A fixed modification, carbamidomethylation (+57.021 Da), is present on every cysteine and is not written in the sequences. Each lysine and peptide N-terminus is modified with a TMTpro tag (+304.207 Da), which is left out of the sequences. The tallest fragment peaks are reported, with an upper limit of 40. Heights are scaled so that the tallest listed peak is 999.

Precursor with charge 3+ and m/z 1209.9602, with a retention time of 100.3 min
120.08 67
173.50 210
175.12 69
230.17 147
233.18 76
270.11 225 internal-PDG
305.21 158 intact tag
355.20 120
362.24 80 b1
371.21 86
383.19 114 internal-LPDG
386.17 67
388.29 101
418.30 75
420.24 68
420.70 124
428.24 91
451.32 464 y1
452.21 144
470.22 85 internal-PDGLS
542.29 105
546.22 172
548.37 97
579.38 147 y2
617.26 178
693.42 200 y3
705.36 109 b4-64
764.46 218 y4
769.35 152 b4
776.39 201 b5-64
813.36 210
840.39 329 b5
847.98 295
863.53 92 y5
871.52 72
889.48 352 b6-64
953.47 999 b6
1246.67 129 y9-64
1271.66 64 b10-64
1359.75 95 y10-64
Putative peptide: GM(ox)MEALPDGLSVEDILNVLGM(ox)ENVANQK
Estimated confidence: 0.45
Not ruled out: GMM(ox)EALPDGLSVEDILNVLGM(ox)ENVANQK (0.40)

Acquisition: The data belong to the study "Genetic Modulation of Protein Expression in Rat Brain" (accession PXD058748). In terms of species, the sample is from Rattus norvegicus. Sample details: material: whole brain. Proteolytic enzyme: trypsin. Setup: Orbitrap Fusion, HCD.